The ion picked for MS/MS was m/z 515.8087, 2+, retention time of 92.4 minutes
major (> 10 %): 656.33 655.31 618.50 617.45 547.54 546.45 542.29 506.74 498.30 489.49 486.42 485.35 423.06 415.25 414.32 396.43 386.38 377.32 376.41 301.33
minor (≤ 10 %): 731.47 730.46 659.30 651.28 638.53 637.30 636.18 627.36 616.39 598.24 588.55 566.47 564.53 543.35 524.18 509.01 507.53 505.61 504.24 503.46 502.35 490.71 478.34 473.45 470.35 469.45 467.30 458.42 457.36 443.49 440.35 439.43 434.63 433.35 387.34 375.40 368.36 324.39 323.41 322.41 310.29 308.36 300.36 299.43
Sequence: DAGGIAGLK[TMT6plex], 0.99
Modifications: a TMT 6/10/11-plex tag on K9
Molecular formula: C42[13C]4H80N11[15N]O14
Monoisotopic mass: 1029.6021 Da
Precursor mass error: +0.7 ppm
Intensity explained: 74%
Cleavages seen: 6 of 8
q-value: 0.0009
From protein: Amino acid transporter heavy chain SLC3A2 (Slc3a2, P10852)
Protein's organism: Mus musculus
Neutral mass: 1029.603 Da
Ion assignments: b4 = 301.33, y1 = 376.41, y1 M+1 = 377.32, b5 = 414.32, b5 M+1 = 415.25, y7++ = 423.06, b6-H2O = 467.30, b6 = 485.35, b6 M+1 = 486.42, y2 = 489.49, precursor-H2O++ = 506.74, b7 = 542.29, b7 M+1 = 543.35, y3 = 546.45, y3 M+1 = 547.54, y4 = 617.45, y4 M+1 = 618.50, b8 = 655.31, b8 M+1 = 656.33

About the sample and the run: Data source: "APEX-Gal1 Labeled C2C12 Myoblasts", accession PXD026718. The sample derives from Mus musculus. Sample conditions: strain: C2C12; material: myoblast cells; treatment: APEX-galectin-1 proximity labeling; extract: streptavidin enrichment of biotinylated proteins. Cleaved with trypsin. Fragment spectra were generated by CID and measured on Orbitrap Fusion. Fragments were measured at unit resolution, so match them within 0.5 m/z.